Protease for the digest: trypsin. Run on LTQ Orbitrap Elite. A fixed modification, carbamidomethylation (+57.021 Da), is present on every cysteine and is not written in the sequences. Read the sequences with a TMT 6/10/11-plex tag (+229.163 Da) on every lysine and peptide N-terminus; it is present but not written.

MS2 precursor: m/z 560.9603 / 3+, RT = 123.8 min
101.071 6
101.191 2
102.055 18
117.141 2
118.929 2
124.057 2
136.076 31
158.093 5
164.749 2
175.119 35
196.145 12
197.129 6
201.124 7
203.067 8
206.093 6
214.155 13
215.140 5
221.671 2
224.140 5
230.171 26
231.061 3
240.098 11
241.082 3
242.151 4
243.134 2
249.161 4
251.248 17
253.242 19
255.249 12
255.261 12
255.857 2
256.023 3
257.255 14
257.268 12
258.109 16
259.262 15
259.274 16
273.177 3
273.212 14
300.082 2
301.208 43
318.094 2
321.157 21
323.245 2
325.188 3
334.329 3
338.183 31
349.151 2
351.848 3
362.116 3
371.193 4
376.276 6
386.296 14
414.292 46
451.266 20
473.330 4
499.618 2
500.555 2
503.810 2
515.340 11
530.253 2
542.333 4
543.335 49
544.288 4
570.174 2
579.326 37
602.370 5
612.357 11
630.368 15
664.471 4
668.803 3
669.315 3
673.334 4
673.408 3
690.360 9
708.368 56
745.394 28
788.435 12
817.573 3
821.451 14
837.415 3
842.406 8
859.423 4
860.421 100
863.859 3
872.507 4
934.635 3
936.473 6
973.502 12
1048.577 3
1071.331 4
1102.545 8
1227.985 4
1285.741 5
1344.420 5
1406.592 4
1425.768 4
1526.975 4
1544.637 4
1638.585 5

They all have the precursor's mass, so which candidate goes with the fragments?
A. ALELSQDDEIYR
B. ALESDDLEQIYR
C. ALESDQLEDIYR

B

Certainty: 99%
Matched peaks:
- immonium Q, 101.071
- immonium E, 102.055
- immonium Y, 136.076
- y1-NH3, 158.093
- y1, 175.119
- internal SD, 203.067
- internal QI-CO, 214.155
- internal LE-CO, 215.140
- whole tag, 230.171
- internal DD, 231.061
- internal EQ-H2O, 240.098
- internal QI, 242.151
- internal LE, 243.134
- internal EQ, 258.109
- a1, 273.212
- internal SDD-H2O, 300.082
- b1, 301.208
- internal SDD, 318.094
- y2-NH3, 321.157
- y2, 338.183
- internal LEQ, 371.193
- a2, 386.296
- b2, 414.292
- y3, 451.266
- a3, 515.340
- b3, 543.335
- y4, 579.326
- a4, 602.370
- b4-H2O, 612.357
- b4, 630.368
- y5-H2O, 690.360
- y5, 708.368
- b5, 745.394
- y6, 821.451
- b6-H2O, 842.406
- b6, 860.421
- y7, 936.473
- b7, 973.502
- b8, 1102.545